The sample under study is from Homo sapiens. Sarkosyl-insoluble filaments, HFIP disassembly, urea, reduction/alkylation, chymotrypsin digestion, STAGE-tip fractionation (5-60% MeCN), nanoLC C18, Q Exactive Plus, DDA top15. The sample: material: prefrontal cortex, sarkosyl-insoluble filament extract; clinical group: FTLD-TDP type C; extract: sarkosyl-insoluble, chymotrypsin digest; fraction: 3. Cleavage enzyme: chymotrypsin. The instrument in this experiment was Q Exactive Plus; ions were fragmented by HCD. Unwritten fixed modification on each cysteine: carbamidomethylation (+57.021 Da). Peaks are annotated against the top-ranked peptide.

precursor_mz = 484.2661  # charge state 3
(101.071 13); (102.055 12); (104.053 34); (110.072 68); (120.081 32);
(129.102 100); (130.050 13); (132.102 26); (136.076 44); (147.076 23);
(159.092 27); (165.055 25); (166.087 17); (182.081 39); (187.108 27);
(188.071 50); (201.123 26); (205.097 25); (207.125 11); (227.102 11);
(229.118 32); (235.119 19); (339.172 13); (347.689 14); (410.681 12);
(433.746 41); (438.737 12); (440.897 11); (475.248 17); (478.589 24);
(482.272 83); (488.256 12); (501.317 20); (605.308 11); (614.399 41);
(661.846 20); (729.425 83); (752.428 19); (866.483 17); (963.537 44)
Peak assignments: 132.102 -> y(1), 501.317 -> y(5), 614.399 -> y(6), 729.425 -> y(7), 866.483 -> y(8), 433.746 -> y(8) 2+, 963.537 -> y(9), 482.272 -> y(9) 2+, 661.846 -> y(12) 2+, 488.256 -> b(4), 227.102 -> b(2)-NH3, 478.589 -> precursor-NH3 3+, 201.123 -> int. DL-CO, 207.125 -> int. PH-CO, 229.118 -> int. DL, 235.119 -> int. PH, 104.053 -> immonium M, 110.072 -> immonium H
Call: KDLMPHDLARAAL
Conf.: 0.99
Other possibilities: none in contention
Modified residues: none; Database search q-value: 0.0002; From protein: Trifunctional enzyme subunit beta, mitochondrial (HADHB, P55084); Protein's organism: Homo sapiens; Residues the ladder does not order: D2-M4, A9-A12